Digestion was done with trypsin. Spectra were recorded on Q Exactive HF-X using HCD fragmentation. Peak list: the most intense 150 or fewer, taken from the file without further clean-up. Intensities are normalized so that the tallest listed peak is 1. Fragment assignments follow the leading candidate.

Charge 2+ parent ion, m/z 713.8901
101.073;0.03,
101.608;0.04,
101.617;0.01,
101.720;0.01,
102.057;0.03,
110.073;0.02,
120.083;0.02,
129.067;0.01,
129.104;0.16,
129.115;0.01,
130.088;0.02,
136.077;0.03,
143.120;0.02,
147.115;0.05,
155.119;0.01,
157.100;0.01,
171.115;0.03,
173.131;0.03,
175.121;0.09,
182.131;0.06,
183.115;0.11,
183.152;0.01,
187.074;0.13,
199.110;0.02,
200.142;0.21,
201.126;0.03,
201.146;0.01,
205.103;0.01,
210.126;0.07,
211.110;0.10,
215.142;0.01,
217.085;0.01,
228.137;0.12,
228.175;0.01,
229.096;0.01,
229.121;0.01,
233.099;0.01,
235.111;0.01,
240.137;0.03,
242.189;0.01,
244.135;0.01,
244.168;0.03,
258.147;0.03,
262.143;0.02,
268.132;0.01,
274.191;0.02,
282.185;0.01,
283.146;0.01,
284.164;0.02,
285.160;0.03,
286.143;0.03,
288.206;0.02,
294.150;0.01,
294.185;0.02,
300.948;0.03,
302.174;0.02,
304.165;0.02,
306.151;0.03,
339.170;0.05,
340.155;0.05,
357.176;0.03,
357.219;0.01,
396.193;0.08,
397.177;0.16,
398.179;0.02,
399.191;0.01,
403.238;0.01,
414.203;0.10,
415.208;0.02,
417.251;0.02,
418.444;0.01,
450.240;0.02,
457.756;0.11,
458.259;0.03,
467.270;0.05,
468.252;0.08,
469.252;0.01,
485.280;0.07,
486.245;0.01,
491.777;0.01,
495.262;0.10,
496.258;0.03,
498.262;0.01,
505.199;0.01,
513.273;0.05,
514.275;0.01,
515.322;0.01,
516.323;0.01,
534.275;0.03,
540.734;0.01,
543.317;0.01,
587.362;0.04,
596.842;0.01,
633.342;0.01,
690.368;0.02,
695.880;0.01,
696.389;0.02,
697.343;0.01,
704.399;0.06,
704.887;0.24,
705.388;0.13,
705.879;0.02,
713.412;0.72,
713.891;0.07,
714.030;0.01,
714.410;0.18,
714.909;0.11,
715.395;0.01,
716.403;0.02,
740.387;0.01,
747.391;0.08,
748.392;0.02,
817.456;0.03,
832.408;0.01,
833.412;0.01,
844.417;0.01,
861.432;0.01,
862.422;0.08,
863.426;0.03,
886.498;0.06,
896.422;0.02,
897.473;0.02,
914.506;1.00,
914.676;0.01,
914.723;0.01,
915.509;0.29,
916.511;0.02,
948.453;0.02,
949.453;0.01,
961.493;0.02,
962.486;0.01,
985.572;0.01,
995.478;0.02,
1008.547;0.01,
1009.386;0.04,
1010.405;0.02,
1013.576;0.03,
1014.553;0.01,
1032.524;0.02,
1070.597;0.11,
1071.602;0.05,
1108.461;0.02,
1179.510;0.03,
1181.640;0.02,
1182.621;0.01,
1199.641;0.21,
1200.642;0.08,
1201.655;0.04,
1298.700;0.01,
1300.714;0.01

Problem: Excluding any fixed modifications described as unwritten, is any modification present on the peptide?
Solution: No, there is none to report.

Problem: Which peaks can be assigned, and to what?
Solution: 175.121 (y1), 304.165 (y2), 417.251 (y3), 587.362 (y5), 716.403 (y6), 817.456 (y7), 914.506 (y8), 457.756 (y8 2+), 1013.576 (y9), 1070.597 (y10), 1199.641 (y11), 1298.700 (y12), 228.137 (b2), 414.203 (b4), 513.273 (b5), 897.473 (y8-NH3), 1181.640 (y11-H2O), 1182.621 (y11-NH3), 210.126 (b2-H2O), 211.110 (b2-NH3), 339.170 (b3-H2O), 340.155 (b3-NH3), 396.193 (b4-H2O), 397.177 (b4-NH3), 495.262 (b5-H2O), 101.073 (a1), 200.142 (a2), 485.280 (a5), 704.887 (parent-H2O 2+), 713.891 (parent 2+), 129.104 (int GV-CO), 143.120 (int AV-CO), 157.100 (int GV), 171.115 (int AV), 187.074 (int EG), 199.110 (int PT), 201.126 (int VE-CO), 229.121 (int VE), 268.132 (int VEG-H2O), 286.143 (int VEG), 399.191 (int PTEA), 498.262 (int PTEAV), 102.057 (imm. E), 129.115 (imm. R), 201.146 (a2 M+1), 398.179 (b4-NH3 M+1), 415.208 (b4 M+1), 458.259 (y8 2+ M+1), 514.275 (b5 M+1), 705.388 (parent-H2O 2+ M+1), 915.509 (y8 M+1), 916.511 (y8 M+2), 1071.602 (y10 M+1), 1200.642 (y11 M+1), 1201.655 (y11 M+2)

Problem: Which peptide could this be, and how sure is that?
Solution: QVEGVPTEAVIER - very strong, 99%

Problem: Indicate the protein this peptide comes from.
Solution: Class I SAM-dependent methyltransferase (RAK27_16390, A0AAW9JX71, Carnobacterium maltaromaticum), residues 47 to 59.

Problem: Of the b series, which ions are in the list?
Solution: b2, b4 and b5.

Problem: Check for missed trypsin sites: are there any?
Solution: No missed sites.